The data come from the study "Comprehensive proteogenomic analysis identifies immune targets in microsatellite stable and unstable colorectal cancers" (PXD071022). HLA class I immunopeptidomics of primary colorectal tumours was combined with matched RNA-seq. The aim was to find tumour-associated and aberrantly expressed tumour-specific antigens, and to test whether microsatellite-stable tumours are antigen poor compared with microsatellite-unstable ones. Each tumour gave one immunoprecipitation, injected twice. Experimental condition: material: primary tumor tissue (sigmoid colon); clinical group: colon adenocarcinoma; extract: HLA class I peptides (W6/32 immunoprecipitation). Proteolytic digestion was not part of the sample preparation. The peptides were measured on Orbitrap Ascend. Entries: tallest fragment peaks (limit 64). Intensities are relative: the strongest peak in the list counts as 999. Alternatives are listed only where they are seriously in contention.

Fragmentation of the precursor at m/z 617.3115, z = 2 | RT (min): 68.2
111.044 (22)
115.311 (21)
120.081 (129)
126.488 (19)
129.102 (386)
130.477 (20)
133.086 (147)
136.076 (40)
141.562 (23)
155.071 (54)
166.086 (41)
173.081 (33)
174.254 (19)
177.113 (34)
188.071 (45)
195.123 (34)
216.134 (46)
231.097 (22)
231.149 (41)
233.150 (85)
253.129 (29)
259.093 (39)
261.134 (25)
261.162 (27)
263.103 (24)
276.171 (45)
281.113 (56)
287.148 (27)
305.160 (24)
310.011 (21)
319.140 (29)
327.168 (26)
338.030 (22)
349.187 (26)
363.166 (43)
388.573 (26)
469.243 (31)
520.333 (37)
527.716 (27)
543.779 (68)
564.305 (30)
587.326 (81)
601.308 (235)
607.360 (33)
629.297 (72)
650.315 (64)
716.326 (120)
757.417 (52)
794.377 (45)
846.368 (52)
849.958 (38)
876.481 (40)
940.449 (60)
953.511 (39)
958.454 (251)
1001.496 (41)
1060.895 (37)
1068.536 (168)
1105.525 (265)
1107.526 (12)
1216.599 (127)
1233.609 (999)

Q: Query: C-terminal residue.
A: Phenylalanine [F].

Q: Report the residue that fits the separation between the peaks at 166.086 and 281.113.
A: Delta = 115.027; match: aspartate (D) (residue mass 115.027).

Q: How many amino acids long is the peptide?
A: 10 residues long.

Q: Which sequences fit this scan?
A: KFLESKGYDF
Confidence: 99%

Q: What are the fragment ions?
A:
imm(F) 120.081
imm(Y) 136.076
y1 166.086
y2-18 263.103
b2 276.171
y2 281.113
internal-KGY 349.187
y5 629.297
y6 716.326
y8-18 940.449
b8 953.511
y8 958.454
b9 1068.536
y9 1105.525
parent 1233.609